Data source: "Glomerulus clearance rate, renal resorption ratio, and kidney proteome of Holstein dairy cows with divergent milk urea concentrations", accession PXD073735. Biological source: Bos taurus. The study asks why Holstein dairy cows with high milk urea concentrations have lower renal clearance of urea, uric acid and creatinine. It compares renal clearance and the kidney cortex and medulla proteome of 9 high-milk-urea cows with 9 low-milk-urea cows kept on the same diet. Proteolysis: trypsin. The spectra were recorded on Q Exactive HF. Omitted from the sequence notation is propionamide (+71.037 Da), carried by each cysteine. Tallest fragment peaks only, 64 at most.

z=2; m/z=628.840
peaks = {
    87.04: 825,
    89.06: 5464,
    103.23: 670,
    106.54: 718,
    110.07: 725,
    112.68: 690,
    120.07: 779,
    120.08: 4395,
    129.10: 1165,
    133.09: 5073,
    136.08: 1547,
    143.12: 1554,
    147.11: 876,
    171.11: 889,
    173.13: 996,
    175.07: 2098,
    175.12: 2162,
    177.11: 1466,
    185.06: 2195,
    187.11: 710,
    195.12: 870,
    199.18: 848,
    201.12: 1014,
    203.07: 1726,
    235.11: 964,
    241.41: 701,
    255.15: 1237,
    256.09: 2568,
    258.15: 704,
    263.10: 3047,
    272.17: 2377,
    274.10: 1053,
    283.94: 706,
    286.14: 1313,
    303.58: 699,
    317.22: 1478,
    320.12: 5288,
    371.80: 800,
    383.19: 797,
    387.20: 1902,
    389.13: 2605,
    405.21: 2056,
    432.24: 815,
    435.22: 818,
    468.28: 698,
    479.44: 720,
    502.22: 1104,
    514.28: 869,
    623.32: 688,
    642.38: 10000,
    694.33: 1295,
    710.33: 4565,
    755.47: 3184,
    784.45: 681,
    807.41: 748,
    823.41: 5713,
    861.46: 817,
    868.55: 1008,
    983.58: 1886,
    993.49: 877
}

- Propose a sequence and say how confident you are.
  DSADLLPLDGLK
Confidence: 0.99
Could also be: n/a

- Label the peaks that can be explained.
  * 147.11 = y1
* 317.22 = y3
* 432.24 = y4
* 642.38 = y6
* 755.47 = y7
* 868.55 = y8
* 983.58 = y9
* 203.07 = b2
* 274.10 = b3
* 389.13 = b4
* 502.22 = b5
* 129.10 = y1-H2O
* 185.06 = b2-H2O
* 256.09 = b3-H2O
* 694.33 = b7-H2O
* 175.07 = a2
* 286.14 = internal LDG
* 383.19 = internal PLDG

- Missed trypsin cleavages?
  It has none.

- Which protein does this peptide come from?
  Nuclear receptor interacting protein 2 (NRIP2, F1MMT7), residues 45 to 56; it is shared, with other genes numbering 1.

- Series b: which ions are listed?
  b2, b3, b4 and b5.

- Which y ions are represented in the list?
  y1, y3, y4, y6, y7, y8 and y9.